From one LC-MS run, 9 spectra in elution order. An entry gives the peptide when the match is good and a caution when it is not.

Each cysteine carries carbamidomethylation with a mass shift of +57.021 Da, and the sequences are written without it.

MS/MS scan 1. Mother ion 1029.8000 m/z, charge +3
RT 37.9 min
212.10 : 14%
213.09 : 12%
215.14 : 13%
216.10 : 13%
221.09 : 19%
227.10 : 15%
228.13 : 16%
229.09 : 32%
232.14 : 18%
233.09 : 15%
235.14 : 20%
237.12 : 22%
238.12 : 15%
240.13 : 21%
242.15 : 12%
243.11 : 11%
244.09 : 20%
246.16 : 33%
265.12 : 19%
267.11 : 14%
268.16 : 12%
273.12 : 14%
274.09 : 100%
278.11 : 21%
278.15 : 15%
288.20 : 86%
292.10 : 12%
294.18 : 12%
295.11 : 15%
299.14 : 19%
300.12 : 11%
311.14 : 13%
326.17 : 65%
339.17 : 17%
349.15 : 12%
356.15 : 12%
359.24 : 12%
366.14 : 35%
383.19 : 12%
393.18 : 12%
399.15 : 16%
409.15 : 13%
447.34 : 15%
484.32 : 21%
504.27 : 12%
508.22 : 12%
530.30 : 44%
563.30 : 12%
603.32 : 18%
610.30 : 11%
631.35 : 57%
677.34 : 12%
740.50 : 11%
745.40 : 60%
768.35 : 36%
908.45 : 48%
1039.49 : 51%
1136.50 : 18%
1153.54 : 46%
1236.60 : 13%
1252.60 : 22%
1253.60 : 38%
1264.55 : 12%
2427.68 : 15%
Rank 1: ITYGQGSGTAVYNNN[Deamidated]MYVNMYNTGNIAR
Assignment confidence: 30%
Lower-ranked matches: ITYGQGSGTAVYNN[Deamidated]NMYVNMYNTGNIAR, probability 25%; ITYGQGSGTAVYN[Deamidated]NNMYVNMYNTGNIAR, probability 20%; ITYGQ[Deamidated]GSGTAVYNNNMYVNMYNTGNIAR, probability 15%
Protein: Olfactomedin-4 (OLFM4, Q6UX06)
Annotated peaks (top candidate):
y7	745.40
y6	631.35
y9	1039.49
y8	908.45
y10	1153.54
y5	530.30
y2	246.16
y11	1252.60
y10-NH3	1136.50
int QGS	273.12
b2	215.14
int NMY	409.15
int YGQ	349.15
y3	359.24
int MYVN	508.22
int GQG	243.11

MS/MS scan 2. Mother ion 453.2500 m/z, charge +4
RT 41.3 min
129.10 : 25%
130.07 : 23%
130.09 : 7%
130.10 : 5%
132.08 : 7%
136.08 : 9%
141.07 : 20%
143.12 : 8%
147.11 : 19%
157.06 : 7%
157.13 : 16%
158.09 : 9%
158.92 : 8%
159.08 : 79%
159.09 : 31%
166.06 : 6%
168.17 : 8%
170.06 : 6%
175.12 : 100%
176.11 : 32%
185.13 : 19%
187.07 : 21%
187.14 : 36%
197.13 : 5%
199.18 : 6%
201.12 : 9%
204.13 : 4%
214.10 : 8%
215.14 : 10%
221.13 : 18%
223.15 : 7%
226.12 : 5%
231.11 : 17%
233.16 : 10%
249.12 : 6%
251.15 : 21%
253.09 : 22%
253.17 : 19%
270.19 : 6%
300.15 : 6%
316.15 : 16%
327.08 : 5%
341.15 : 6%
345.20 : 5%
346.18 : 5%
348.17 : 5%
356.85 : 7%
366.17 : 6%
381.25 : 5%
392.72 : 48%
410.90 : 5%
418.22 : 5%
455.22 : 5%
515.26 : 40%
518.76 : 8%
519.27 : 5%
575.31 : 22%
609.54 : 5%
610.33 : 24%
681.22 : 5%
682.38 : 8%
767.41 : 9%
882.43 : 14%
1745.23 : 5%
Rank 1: DALFTILHDLRPQDR
Assignment confidence: 90%
Lower-ranked matches: none close
Calculated monoisotopic mass: 1808.9533 Da | Precursor mass error: +9.7 ppm | Explained intensity: 41% | Protein: Inter-alpha-trypsin inhibitor heavy chain H5 (ITIH5, Q86UX2)
Annotated peaks:
y1	175.12
a2	159.08
y6 2+	392.72
y4	515.26
y9 2+	575.31
b2	187.07
y7-NH3	882.43
y6-NH3	767.41
y1-NH3	158.09
y11 2+	682.38
y8 2+	518.76
y4-H2O 2+	249.12
int LHD	366.17
b3	300.15
int PQD	341.15
y8 3+	346.18

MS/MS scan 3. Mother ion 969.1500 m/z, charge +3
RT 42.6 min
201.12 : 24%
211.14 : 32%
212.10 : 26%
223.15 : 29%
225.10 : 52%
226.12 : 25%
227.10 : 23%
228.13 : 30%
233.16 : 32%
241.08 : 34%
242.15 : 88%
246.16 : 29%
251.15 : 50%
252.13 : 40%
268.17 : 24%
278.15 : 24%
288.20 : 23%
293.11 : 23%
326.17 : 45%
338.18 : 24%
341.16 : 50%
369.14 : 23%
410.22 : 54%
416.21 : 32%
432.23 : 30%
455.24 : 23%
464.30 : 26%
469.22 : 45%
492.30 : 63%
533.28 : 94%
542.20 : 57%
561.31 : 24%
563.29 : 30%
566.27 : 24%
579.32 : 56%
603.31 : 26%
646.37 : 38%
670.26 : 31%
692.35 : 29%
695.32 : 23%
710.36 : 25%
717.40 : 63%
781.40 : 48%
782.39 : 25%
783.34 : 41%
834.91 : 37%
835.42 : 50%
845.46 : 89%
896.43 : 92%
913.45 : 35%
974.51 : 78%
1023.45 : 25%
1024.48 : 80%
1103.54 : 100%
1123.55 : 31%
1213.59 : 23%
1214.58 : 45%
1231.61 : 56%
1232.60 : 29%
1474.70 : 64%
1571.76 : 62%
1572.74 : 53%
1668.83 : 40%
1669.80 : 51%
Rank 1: LQIHSMADQVLPPGWQEEQAITWAR picked at isotope +1
Assignment confidence: 90%
Lower-ranked matches: none close
Calculated monoisotopic mass: 2903.4388 Da | Explained intensity: 66% | Protein: Diamine oxidase [copper-containing] (AOC1, P19801)
Annotated peaks:
y9	1103.54
y4	533.28
b8	896.43
y7	845.46
b2	242.15
b9	1024.48
y8	974.51
y12	1474.70
b4	492.30
y6	717.40
y13	1571.76
y10	1231.61
b5	579.32
int HS	225.10
int IH	251.15
int PGW	341.16
b7	781.40
y10-NH3	1214.58
int IHSM	469.22
y14	1668.83
int PPG	252.13
y5	646.37
y14 2+	834.91
int LP	211.14
b10	1123.55
int QV	228.13
y3	432.23
int IH-CO	223.15
b6-H2O	692.35
y2	246.16
a4	464.30
b6	710.36
int IHS	338.18
b5-H2O	561.31
int PPGWQ	566.27
y10-H2O	1213.59

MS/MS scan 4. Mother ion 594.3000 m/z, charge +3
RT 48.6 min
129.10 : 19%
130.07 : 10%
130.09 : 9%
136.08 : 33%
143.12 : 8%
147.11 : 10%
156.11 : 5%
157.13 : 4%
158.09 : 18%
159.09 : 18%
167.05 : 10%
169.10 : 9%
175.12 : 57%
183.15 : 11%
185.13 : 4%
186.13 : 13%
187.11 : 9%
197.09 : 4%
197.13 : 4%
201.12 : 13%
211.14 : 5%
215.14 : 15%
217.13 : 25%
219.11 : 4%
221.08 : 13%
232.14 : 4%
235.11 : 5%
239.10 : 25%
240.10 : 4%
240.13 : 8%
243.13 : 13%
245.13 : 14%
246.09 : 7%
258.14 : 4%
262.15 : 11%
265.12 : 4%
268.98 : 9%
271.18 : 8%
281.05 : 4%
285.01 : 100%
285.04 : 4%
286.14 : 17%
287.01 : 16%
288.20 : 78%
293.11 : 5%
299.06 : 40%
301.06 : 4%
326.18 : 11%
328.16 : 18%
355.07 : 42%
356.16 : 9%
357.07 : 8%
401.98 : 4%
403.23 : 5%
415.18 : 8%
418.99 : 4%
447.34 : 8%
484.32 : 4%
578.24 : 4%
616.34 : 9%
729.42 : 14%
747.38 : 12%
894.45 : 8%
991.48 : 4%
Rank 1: IN[Deamidated]GIEYVPFMNVDLR
Assignment confidence: 99%
Lower-ranked matches: none close
Calculated monoisotopic mass: 1779.8866 Da | Precursor mass error: -4.7 ppm | Explained intensity: 31% | Protein: Calpain-7 (CAPN7, Q9Y6W3)
Annotated peaks:
y2	288.20
y1	175.12
Imm-Y	136.08
y1-NH3	158.09
b3	286.14
a2	201.12
y6	747.38
y5	616.34
y7	894.45
y2-NH3	271.18
int N[Deamidated]GIE	415.18
y3	403.23
a3	258.14

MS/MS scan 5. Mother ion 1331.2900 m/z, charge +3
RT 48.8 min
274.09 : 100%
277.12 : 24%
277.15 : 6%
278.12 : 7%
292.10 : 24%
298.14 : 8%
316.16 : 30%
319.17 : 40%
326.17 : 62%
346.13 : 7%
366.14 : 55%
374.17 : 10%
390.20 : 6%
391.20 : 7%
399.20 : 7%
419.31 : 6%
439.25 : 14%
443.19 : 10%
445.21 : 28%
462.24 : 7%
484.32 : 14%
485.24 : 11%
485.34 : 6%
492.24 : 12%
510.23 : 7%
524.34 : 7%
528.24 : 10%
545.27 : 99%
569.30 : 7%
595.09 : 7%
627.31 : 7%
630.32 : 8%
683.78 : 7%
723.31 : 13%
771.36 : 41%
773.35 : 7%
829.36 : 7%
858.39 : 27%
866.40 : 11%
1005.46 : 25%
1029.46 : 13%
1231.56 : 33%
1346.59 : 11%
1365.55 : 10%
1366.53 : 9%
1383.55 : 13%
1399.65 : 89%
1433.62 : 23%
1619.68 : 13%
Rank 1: LHDNQN[Deamidated]GWSGDSAPVELILSDETLPAPEFSPEPESGR
Assignment confidence: 70%
Lower-ranked matches: LHDN[Deamidated]QNGWSGDSAPVELILSDETLPAPEFSPEPESGR, probability 10%; LHDNQ[Deamidated]NGWSGDSAPVELILSDETLPAPEFSPEPESGR, probability 5%
Protein: Alpha-1B-glycoprotein (A1BG, P04217)
Annotated peaks (top candidate):
y5	545.27
y13	1399.65
int PVE	326.17
y7	771.36
y3	319.17
y11	1231.56
int APEF	445.21
y8	858.39
y9	1005.46
int EF	277.12
int PVEL	439.25
b6	723.31
b13	1383.55
b13-H2O	1365.55
int PEF	374.17
y5-NH3	528.24
b13-NH3	1366.53
int APE	298.14
int DET	346.13

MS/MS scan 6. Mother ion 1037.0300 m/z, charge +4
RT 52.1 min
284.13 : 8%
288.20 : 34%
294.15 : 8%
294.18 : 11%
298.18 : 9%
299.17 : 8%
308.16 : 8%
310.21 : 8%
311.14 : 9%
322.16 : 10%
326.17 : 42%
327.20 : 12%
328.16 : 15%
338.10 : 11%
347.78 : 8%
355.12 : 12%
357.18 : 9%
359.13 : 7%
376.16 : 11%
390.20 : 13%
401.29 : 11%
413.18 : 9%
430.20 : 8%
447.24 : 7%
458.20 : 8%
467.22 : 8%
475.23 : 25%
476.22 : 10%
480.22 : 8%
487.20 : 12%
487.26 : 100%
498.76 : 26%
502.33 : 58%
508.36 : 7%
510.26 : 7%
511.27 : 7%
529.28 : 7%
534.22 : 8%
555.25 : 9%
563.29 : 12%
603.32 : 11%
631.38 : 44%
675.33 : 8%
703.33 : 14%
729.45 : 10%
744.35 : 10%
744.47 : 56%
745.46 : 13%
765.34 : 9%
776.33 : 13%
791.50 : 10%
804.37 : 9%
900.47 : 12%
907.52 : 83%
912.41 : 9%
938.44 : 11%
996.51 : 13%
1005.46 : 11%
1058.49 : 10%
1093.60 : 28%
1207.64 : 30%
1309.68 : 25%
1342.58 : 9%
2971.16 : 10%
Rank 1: VFNNVLLQQTQHLDSHGEPTITSLYTNWYLETLLR picked at isotope +1
Assignment confidence: 45%
Lower-ranked matches: VFNNVLLQQTQHLDSHGEPTITSLYTN[Deamidated]WYLETLLR, probability 15%; VFNNVLLQ[Deamidated]QTQHLDSHGEPTITSLYTNWYLETLLR, probability 10%; VFNNVLLQQ[Deamidated]TQHLDSHGEPTITSLYTNWYLETLLR, probability 10%
Protein: Nck-associated protein 1 (NCKAP1, Q9Y2A7)
Annotated peaks (top candidate):
y7	907.52
y4	502.33
y6	744.47
y5	631.38
y2	288.20
y9	1207.64
y8	1093.60
b4	475.23
int NNV	328.16
y25 3+	996.51
int NVL	327.20
y3	401.29
int FNN	376.16
int GEP	284.13
b4-NH3	458.20
a4	447.24

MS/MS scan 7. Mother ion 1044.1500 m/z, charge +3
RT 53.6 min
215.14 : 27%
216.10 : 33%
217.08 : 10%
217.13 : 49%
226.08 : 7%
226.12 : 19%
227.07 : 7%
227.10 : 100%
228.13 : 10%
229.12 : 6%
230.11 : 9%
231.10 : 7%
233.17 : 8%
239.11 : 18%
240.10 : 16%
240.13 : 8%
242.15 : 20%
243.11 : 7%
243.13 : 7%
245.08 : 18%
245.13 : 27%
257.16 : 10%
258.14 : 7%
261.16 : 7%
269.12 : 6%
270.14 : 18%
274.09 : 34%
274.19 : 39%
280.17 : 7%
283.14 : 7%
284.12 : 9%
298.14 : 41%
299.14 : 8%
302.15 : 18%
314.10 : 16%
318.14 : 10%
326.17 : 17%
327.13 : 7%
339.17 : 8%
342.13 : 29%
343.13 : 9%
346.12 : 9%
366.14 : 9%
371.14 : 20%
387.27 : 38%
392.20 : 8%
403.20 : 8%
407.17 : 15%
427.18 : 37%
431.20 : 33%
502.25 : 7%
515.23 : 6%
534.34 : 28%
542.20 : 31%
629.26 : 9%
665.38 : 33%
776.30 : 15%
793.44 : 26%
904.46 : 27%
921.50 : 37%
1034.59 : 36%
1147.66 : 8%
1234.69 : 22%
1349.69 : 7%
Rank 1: TNPFGETEDESFPEAEDSLLQQMFIVR picked at isotope +1
Assignment confidence: 90%
Lower-ranked matches: none close
Calculated monoisotopic mass: 3128.4285 Da | Explained intensity: 42% | Protein: DCC-interacting protein 13-beta (APPL2, Q8NEU8)
Annotated peaks:
int PEA	298.14
y2	274.19
y3	387.27
y7	921.50
int PEAE	427.18
y8	1034.59
b2	216.10
y5	665.38
int PEAED	542.20
y4	534.34
y7-NH3	904.46
y6	793.44
y10	1234.69
int PFG	302.15
int QMF	407.17
y2-NH3	257.16
int TED	346.12
b6-NH3	629.26
y9	1147.66
int MFI	392.20

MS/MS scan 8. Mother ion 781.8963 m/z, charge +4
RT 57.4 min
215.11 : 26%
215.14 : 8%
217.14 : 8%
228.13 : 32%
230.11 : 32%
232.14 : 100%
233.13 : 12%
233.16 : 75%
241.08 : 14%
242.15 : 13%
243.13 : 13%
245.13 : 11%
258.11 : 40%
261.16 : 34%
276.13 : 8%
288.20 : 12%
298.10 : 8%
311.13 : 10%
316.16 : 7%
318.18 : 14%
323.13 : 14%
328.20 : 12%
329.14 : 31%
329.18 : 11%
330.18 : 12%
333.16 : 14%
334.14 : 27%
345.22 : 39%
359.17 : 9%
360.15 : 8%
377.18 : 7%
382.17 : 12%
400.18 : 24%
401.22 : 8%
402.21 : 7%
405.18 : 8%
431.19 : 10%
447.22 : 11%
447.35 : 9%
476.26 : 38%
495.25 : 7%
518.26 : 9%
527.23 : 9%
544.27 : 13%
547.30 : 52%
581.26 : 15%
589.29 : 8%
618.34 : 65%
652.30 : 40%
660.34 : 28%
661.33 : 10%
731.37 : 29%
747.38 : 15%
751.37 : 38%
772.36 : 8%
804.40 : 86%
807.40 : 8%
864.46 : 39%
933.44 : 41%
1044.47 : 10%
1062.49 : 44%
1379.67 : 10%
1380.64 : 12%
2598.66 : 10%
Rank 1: LFADAAAALQGFQTQVLGFIEEGEAAMLGR
Assignment confidence: 99%
Lower-ranked matches: none close
Calculated monoisotopic mass: 3123.5699 Da | Precursor mass error: -4.4 ppm | Explained intensity: 72% | Protein: E3 ubiquitin-protein ligase TRIM47 (TRIM47, Q96LD4)
Annotated peaks:
y2	232.14
y8	804.40
a2	233.16
y6	618.34
y5	547.30
y10	1062.49
y9	933.44
int ADA	258.11
y3	345.22
y4	476.26
b2	261.16
int QV	228.13
int QT	230.11
int ADAA	329.14
b8	731.37
b7	660.34
int FAD	334.14
y2-NH3	215.11
y7	747.38
int LGF	318.18
int QGF	333.16
int LQ	242.15
int IE	243.13
y3-NH3	328.20
int TQV	329.18
b4	447.22
y13	1379.67
y10-H2O	1044.47
b5	518.26
int FQT-H2O	359.17
int FADA	405.18
int FQ	276.13
int IE-CO	215.14
b6	589.29
int FQT	377.18

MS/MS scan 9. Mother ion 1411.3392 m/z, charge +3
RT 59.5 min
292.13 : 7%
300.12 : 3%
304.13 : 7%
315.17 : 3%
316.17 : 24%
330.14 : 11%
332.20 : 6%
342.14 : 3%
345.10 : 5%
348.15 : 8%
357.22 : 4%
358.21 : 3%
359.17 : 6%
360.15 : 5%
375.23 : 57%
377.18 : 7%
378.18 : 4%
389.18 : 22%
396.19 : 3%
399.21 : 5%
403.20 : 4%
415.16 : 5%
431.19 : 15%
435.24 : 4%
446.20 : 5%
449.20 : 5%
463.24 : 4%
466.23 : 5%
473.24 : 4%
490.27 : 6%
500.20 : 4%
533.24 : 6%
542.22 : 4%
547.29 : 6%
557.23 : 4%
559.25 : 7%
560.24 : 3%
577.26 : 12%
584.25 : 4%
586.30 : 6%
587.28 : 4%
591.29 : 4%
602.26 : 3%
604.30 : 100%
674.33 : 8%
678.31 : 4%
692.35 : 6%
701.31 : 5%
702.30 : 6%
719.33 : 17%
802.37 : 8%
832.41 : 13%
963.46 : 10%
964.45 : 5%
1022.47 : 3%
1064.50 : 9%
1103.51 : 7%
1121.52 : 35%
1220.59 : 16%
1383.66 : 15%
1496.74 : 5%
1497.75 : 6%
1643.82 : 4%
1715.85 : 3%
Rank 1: MALFQTPSYTQPYQGSSVTLSTEAFLYVGTMLDGGDLSR
Assignment confidence: 90%
Lower-ranked matches: none close
Calculated monoisotopic mass: 4231.0130 Da | Precursor mass error: -4.1 ppm | Explained intensity: 81% | Protein: Uromodulin (UMOD, P07911)
Annotated peaks:
y6	604.30
y3	375.23
y11	1121.52
b3	316.17
int QPY	389.18
y7	719.33
y12	1220.59
y13	1383.66
y8	832.41
int PSYTQ	577.26
int PSY-H2O	330.14
y9	963.46
y10	1064.50
int PSY	348.15
b6-H2O	674.33
int YQ	292.13
int FQT	377.18
y11-H2O	1103.51
int PYQGS	533.24
b6	692.35
y6-H2O	586.30
y7-NH3	702.30
int LFQT	490.27
y14 iso1	1497.75
int ALF	332.20
int FQT-H2O	359.17
y5	547.29
y14	1496.74
int QGSS	360.15
int PYQG	446.20
int TPSY	449.20
y7-H2O	701.31
y3-H2O	357.22
y6-NH3	587.28
y15	1643.82
b5	591.29
int GTML	403.20
y4-NH3	473.24
y3-NH3	358.21
b9-NH3	1022.47

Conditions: Derived from Homo sapiens. Urinary exosomes isolated from human urine; proteins digested, peptides fractionated for deep proteome analysis; ubiquitin-remnant (K-GG) peptides enriched by immunoprecipitation; LC-MS/MS on Q Exactive. The protease used was trypsin. Note that fragmentation was by HCD.